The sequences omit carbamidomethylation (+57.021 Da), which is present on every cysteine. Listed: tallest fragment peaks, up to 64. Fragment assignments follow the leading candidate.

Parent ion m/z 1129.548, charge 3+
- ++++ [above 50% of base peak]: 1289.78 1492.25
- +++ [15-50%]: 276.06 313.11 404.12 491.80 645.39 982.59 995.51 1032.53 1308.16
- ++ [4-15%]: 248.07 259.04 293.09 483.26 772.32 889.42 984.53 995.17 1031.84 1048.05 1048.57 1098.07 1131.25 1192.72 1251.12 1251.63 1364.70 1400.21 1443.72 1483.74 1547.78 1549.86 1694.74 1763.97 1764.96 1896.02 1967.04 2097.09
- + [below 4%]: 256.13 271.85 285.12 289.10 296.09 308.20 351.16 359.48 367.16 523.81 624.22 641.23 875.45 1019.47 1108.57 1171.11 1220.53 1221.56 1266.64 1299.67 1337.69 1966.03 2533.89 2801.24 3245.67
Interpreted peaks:
982.59,y8+
491.80,y8++
1192.72,y10+ +PI
1289.78,y11+ +P
645.39,y11++
1763.97,y15+
1966.03,y17+ +AM
1048.05,y18++ +E
1171.11,y20++ +FV
1251.12,y21++ +C
1308.16,y22++ +N
1364.70,y23++ +L
1400.21,y24++ +A
1443.72,y25++ +S
1492.25,y26++ +P
995.17,y26+++
276.06,b2+ +DC
404.12,b3+ +Q
772.32,b7+
1483.74,y26-NH3++
1547.78,y27-NH3++
641.23,b6-H2O+
248.07,a2+
256.13,internal PSA
289.10,internal CQ
308.20,internal PPI
483.26,internal PSALN
1251.63,y21++ iso1
1764.96,y15+ iso1
Possible sequences:
1) DCQPSALNCFVEAMSQCVPPIPIRPCVLK (very high)
PTMs: only the fixed ones; Calculated monoisotopic mass: 3385.6114 Da; Explained intensity: 72%; Protein: Transformation/transcription domain-associated protein (TRRAP, Q9Y4A5); Position in protein: 2666-2694

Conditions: Biological source: Homo sapiens. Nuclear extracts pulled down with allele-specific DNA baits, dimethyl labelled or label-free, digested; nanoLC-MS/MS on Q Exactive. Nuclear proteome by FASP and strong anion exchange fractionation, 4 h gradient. The sample: strain: LoVo. Cleaved with trypsin. The fragments were produced by HCD.